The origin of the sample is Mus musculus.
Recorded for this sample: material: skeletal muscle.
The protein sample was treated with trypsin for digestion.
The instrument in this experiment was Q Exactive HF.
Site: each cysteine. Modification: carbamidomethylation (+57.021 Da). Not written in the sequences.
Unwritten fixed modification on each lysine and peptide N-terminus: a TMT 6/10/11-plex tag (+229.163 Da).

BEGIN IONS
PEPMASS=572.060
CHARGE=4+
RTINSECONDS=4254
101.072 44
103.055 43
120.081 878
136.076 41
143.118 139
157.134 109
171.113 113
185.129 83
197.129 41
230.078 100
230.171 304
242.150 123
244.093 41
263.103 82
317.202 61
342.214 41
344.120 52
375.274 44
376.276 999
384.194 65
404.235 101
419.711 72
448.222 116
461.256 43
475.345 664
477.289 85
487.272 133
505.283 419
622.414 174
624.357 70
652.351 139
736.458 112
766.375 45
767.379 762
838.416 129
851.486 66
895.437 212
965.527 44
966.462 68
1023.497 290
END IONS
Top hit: SSTFDAGAGIALNDNFVK, almost certain, 99%
Modifications: only the fixed ones
Theoretical neutral mass: 2284.2105 Da
Intensity explained: 91%
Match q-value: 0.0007
Specificity: one end was not made by the enzyme
Order not shown by the fragments: A8-G9, I10-L12
Peak labels:
m/z 120.08: imm. F
m/z 143.12: int GI-CO
m/z 157.13: int IA-CO
m/z 171.11: int GI
m/z 185.13: int IA
m/z 230.08: int ND
m/z 230.17: cleaved tag
m/z 242.15: int AGI
m/z 244.09: int DAG
m/z 263.10: int FD
m/z 317.20: b1
m/z 344.12: int NDN
m/z 376.28: y1
m/z 404.24: b2
m/z 475.35: y2
m/z 477.29: a3
m/z 487.27: b3-H2O
m/z 505.28: b3
m/z 622.41: y3
m/z 624.36: a4
m/z 652.35: b4
m/z 736.46: y4
m/z 767.38: b5
m/z 838.42: b6
m/z 851.49: y5
m/z 895.44: b7
m/z 965.53: y6
m/z 1023.50: b9